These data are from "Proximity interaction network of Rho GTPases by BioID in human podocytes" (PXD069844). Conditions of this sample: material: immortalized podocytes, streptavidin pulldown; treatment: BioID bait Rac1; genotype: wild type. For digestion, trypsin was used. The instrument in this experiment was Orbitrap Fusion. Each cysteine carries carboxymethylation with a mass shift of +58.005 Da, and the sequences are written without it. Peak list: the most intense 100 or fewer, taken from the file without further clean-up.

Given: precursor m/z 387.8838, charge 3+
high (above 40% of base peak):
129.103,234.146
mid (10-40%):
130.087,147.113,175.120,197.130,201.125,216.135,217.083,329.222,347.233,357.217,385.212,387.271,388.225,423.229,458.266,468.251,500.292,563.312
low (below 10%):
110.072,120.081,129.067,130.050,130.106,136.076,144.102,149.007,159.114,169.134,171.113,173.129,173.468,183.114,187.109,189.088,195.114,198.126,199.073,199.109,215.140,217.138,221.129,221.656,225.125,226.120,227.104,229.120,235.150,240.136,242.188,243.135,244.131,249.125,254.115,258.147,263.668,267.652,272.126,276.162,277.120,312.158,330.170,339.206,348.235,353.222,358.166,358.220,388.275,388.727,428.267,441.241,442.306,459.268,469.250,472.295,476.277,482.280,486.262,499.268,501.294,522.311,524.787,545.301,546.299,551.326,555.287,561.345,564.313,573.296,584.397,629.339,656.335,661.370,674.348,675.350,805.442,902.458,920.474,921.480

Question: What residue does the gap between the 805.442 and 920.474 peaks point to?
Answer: That is a gap of 115.032, so it matches aspartate (D) (residue mass 115.027).

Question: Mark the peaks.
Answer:
y1	147.113
y2	234.146
y3	347.233
y4	476.277
y5	563.312
y7	805.442
y8	920.474
y9²⁺	524.787
b2	242.188
b3	357.217
y1-H2O	129.103
y1-NH3	130.087
y2-H2O	216.135
y4-H2O	458.266
y5-H2O	545.301
y6-H2O	674.348
y8-H2O	902.458
b3-H2O	339.206
b9-H2O²⁺	499.268
a3	329.222
internal-LES-H2O	312.158
internal-LES	330.170
internal-DLE	358.166
internal-KDLE	486.262
y1-H2O iso1	130.106
y2-H2O iso1	217.138
y2 iso1	235.150
y3 iso1	348.235
b3 iso1	358.220
y4-H2O iso1	459.268
y5-H2O iso1	546.299
y5 iso1	564.313
y6-H2O iso1	675.350
y8 iso1	921.480

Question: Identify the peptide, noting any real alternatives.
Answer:
#1 IKDLESELSK 99%

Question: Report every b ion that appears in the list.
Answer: b2 and b3.

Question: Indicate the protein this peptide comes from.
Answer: Ankyrin repeat domain-containing protein 26 (ANKRD26, Q9UPS8), residues 1530 to 1539.

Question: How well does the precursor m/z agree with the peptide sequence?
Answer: The calculated m/z comes out at 387.8836, for an error of +0.6 ppm.

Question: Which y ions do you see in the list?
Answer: y1, y2, y3, y4, y5, y7, y8 and y9.